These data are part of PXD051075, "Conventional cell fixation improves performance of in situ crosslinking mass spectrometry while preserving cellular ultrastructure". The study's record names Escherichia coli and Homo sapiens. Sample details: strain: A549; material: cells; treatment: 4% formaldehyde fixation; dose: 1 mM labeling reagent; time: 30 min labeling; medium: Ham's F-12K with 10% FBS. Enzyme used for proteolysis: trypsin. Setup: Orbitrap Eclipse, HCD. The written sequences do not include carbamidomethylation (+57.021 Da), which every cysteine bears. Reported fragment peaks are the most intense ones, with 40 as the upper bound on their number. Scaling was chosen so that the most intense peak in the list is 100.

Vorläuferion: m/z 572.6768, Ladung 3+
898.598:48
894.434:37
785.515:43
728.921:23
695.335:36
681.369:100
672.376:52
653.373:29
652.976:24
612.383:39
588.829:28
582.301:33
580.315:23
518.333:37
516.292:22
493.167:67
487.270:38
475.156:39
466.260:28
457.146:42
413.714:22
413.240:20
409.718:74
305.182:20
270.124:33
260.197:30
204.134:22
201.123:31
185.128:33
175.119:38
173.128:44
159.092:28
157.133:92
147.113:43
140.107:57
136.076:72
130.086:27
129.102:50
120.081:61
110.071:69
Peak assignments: 147.113: y1 +K | 260.197: y2 +L | 785.515: y6 | 898.598: y7 +L | 518.333: y8(2+) +H | 582.301: b5 | 681.369: b6 +V | 409.718: b7(2+) +H | 466.260: b8(2+) +L | 580.315: b10(2+) +LD | 672.376: b11(2+) +K[Propionyl] | 728.921: b12(2+) +I | 129.102: y1-H2O | 130.086: y1-NH3 | 653.373: a6 | 413.240: internal LDK[Propionyl] | 110.071: imm. H
Candidate: RQPEAVHLLDK[Propionyl]ILK
Probability: 0.90
Formula: C78H134N22O21
Mass error: -0.5 ppm
Matched intensity: 44%
Bonds covered: 8 of 13
Species: Homo sapiens
Residues the ladder does not order: R1-A5, L9-D10